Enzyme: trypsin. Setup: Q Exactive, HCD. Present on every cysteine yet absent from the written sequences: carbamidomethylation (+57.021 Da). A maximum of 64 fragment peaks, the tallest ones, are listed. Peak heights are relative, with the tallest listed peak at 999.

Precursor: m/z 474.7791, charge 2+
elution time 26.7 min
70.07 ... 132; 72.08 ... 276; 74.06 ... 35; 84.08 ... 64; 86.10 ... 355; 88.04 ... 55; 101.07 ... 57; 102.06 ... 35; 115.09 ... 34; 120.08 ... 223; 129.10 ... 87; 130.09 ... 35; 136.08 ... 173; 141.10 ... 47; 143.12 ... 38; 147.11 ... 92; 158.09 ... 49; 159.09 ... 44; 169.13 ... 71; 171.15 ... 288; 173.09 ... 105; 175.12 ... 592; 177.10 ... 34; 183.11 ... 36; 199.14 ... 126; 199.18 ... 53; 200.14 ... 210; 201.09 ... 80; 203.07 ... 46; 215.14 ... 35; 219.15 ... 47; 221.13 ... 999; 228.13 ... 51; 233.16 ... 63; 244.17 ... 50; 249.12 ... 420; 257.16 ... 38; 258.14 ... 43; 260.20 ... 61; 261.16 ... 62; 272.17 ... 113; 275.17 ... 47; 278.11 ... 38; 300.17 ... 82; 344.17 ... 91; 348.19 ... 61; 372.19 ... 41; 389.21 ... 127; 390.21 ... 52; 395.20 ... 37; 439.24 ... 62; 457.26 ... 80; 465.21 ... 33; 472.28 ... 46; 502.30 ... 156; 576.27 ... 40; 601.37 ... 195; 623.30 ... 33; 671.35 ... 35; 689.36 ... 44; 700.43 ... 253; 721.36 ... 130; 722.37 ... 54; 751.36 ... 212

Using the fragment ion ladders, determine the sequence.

Precursor m/z 474.7791, charge 2+, neutral mass 947.544 Da.

Reading from the C-terminal end, the y series starts at water plus a proton (19.018):
y1 147.11: +128.09 = K
y2 275.17: +128.06 = Q
y3 389.21: +114.04 = N
y4 502.30: +113.09 = L/I
y5 601.37: +99.07 = V
y6 700.43: +99.06 = V
From the last y ion up to MH+: 248.12 = a gap that fits F + T (order open)

b ladder, read from the N-terminal end, beginning with a proton (1.007):
b2 249.12: +248.11 = a gap that fits F + T (order open)
b3 348.19: +99.07 = V

Result: <gap 248.11>VVLNQK, incomplete where a mass is shown. L = Leu or Ile.

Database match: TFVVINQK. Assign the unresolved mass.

TF weighs 248.116, for the gap of 248.11.
The whole peptide comes to 947.544 Da, against 947.544 measured.

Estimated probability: 99%
Peak identities:
mz,ion
147.11,y1
275.17,y2
389.21,y3
502.30,y4
601.37,y5
700.43,y6
249.12,b2
348.19,b3
129.10,y1-H2O
130.09,y1-NH3
257.16,y2-H2O
258.14,y2-NH3
372.19,y3-NH3
74.06,a1
221.13,a2
171.15,internal-VV-CO
199.14,internal-VV
200.14,internal-IN-CO
228.13,internal-IN
72.08,imm. V
84.08,imm. K-NH3
86.10,imm. L/I
101.07,imm. Q
120.08,imm. F